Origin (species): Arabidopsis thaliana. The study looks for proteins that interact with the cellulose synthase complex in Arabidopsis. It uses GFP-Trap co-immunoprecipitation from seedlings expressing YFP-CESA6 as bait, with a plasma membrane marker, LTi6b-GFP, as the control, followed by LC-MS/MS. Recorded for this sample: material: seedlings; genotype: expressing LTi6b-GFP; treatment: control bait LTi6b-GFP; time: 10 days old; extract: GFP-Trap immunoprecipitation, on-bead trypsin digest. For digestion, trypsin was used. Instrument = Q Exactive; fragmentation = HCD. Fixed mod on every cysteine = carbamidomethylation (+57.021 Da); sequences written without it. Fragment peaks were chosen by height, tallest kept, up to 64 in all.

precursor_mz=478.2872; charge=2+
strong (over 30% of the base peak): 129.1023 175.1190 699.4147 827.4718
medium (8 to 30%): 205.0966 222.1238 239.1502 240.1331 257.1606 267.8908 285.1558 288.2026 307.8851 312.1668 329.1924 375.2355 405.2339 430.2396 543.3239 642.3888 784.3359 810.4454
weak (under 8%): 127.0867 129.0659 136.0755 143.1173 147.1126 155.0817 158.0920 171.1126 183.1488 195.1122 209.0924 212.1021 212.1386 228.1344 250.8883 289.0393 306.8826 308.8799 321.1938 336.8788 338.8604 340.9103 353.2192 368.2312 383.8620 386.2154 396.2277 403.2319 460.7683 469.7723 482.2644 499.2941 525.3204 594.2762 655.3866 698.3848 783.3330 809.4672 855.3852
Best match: KQGVLTPGR
Assignment confidence: 99%
Also possible: nothing close
Mods: none
Mass error: -1.3 ppm
Matched intensity: 58%
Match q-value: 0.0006
Neutral mass: 954.560 Da
Residues the ladder does not order: P7-G8
Annotated peaks: int PG-CO = 127.0867, int PG = 155.0817, y1-NH3 = 158.0920, y1 = 175.1190, b2-H2O = 239.1502, b2-NH3 = 240.1331, b2 = 257.1606, int QGV = 285.1558, y3-NH3 = 312.1668, y3 = 329.1924, b4-NH3 = 396.2277, y8-H2O^2+ = 405.2339, y4 = 430.2396, p-NH3^2+ = 469.7723, y5 = 543.3239, y6 = 642.3888, y7 = 699.4147, y8-H2O = 809.4672, y8-NH3 = 810.4454, y8 = 827.4718